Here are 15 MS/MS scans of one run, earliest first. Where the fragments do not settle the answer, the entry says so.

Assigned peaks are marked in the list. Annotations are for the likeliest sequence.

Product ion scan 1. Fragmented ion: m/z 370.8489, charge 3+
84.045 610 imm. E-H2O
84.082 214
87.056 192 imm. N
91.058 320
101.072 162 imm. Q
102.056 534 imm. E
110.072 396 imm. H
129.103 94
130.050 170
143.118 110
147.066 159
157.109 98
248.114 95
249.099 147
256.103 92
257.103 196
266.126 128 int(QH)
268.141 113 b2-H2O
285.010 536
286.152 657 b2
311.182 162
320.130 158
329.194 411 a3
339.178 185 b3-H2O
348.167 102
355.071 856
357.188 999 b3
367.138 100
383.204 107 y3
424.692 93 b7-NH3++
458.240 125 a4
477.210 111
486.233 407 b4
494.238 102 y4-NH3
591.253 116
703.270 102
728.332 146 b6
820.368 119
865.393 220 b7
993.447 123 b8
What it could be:
1. REAENQHQV (almost certain)

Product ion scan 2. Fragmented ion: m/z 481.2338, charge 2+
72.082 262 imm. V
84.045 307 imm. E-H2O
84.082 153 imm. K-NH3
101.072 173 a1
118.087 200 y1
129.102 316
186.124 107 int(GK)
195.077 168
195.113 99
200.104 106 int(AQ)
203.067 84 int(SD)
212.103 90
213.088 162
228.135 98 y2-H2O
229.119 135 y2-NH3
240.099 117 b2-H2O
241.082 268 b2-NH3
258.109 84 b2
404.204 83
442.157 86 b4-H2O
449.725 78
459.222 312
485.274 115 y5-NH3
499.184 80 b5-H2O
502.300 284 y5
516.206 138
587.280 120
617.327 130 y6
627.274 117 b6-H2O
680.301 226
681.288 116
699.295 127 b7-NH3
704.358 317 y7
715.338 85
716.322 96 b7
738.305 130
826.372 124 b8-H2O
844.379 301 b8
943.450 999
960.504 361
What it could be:
1. QESDGKAQV (almost certain)

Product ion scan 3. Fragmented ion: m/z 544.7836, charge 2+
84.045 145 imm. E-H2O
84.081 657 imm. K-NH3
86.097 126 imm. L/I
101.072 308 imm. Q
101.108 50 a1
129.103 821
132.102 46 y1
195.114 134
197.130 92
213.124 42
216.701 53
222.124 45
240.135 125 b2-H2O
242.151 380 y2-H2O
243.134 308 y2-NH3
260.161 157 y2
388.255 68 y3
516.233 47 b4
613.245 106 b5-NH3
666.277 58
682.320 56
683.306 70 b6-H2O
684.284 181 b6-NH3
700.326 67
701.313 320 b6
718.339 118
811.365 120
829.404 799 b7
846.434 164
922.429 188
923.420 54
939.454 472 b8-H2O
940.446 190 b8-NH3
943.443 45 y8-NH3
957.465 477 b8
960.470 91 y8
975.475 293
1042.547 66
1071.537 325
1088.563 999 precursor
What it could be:
1. KEEENAKQI (almost certain)

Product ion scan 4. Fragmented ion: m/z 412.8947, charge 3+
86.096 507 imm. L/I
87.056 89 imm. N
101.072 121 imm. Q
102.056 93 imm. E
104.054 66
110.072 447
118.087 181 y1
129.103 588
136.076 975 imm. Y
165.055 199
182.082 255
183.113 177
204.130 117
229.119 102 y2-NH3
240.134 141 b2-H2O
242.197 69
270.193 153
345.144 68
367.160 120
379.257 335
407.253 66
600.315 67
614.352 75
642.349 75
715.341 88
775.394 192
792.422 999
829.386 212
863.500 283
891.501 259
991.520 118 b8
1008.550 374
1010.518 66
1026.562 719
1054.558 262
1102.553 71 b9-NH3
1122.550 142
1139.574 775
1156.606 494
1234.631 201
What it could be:
1. KEYQKISNQV (about even)
Probable second peptide in the scan: RLHNDRVYY (3+, m/z 412.55): y1 182.082, b2 270.193, y2 345.144, b3 407.253, y4 600.315, y5 715.341, b6 792.422, y6 829.386, b8 1054.558

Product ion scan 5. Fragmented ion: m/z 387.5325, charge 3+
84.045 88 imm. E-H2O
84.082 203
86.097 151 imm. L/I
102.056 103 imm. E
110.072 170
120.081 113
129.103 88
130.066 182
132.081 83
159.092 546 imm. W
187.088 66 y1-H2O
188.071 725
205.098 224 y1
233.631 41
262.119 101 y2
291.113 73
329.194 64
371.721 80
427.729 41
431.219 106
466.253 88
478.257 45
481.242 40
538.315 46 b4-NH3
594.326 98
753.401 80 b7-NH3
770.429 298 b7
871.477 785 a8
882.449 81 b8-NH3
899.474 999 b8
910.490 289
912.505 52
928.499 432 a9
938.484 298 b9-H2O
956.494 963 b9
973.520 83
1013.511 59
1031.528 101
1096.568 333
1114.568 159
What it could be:
1. RLREASGEGW (highly likely)

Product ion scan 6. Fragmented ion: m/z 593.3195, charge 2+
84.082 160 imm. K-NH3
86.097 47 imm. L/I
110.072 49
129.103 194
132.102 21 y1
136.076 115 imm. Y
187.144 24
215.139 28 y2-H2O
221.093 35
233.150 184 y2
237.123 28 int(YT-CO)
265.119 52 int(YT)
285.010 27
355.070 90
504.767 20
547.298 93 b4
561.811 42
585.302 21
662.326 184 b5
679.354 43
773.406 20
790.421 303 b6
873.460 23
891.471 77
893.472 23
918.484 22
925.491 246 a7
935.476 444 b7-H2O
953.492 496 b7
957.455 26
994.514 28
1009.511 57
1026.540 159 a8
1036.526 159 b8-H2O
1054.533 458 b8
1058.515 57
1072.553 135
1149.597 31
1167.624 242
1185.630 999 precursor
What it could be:
1. KRFDDKYTL (almost certain)

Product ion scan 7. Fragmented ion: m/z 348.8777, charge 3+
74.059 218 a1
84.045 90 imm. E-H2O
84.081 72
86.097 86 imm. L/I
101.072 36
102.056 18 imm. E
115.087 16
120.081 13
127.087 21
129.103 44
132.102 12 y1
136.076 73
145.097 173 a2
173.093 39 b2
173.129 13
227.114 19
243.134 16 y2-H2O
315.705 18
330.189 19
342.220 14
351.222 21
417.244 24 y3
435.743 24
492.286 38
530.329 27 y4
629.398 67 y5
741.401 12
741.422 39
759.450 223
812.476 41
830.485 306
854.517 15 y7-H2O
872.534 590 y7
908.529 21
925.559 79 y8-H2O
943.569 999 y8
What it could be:
1. TASRVIREL (almost certain)

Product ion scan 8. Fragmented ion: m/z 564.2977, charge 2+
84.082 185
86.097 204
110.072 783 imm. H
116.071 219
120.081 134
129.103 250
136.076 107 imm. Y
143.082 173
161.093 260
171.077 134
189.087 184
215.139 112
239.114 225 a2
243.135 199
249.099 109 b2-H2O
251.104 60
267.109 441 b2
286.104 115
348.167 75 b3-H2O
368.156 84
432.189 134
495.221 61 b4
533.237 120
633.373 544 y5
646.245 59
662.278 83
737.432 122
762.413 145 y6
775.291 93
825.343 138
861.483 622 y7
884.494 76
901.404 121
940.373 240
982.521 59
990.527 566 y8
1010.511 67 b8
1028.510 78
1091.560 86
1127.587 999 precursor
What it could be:
1. HEVEPRYVV (almost certain)

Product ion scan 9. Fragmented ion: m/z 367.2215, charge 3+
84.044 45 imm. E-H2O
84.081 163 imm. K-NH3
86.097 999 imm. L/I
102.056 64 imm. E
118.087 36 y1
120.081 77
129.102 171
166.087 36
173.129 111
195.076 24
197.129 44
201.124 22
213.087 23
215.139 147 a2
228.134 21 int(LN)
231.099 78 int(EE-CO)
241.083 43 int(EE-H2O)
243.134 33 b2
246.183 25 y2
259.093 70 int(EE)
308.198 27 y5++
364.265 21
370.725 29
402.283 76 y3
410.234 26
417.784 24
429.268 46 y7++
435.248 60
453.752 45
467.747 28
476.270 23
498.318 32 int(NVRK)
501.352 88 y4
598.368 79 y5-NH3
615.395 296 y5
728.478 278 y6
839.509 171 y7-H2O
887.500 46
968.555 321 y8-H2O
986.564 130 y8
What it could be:
1. IEELNVRKV (almost certain)

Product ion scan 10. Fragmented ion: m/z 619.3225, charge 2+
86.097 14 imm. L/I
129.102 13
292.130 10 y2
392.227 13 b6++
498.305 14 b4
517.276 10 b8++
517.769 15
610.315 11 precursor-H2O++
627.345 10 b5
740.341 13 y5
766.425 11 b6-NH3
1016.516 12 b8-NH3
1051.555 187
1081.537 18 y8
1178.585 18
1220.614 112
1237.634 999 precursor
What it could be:
1. RLVEERYSW (highly likely)

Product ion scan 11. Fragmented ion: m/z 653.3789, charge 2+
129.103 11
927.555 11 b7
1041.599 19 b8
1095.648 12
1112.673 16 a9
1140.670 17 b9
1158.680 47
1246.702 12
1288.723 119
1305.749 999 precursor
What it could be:
1. RIMEKIRNVF (highly likely)

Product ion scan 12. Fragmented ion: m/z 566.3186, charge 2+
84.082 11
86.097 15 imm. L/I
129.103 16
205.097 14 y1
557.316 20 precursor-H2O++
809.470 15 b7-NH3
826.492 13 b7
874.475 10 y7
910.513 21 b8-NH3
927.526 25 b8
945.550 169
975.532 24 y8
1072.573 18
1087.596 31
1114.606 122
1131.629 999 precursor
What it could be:
1. RTLGLRETW (highly likely)

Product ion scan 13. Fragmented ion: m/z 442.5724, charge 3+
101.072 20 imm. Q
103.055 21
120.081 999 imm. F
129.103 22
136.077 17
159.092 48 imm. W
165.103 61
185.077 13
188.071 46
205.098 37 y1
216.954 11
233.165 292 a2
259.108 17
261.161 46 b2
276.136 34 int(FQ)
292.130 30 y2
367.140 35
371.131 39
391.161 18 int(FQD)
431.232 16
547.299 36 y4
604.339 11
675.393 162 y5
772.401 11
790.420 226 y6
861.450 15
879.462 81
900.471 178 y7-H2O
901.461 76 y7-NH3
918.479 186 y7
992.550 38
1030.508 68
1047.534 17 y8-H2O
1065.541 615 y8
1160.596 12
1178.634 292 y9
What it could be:
1. FLFQDKRVSW (almost certain)

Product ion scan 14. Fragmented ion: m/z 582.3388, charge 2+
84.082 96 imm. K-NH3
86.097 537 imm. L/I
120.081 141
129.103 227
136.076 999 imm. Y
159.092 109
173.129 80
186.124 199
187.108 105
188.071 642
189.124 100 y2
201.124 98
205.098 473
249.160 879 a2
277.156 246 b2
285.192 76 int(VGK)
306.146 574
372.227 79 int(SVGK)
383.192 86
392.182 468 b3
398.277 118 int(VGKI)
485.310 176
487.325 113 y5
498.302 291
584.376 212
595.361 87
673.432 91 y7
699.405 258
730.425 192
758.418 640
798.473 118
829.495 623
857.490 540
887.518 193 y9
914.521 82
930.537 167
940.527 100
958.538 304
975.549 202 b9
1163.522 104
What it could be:
1. YLDVSVGKIVA (almost certain)

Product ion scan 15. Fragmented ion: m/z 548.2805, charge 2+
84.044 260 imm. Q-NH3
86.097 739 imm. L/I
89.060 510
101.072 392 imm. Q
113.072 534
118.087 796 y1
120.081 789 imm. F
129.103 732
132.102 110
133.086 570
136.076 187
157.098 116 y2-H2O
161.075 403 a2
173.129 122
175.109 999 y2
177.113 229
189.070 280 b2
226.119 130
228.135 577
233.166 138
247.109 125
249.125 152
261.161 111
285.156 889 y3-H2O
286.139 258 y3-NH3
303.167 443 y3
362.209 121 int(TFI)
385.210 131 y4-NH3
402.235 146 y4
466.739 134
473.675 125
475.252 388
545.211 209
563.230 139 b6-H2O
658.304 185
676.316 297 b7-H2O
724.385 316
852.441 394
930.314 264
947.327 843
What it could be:
1. GMGSTFIVQGV (almost certain)

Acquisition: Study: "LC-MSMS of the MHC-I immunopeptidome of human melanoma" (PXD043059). Sample from Homo sapiens. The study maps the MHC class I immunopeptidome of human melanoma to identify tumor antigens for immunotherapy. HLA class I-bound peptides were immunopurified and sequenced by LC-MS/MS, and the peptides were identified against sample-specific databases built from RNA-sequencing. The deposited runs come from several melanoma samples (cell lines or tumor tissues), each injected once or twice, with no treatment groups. Experimental condition: extract: MHC class I immunoprecipitated peptides. No protease was used to prepare these peptides. Spectrometer: orbitrap.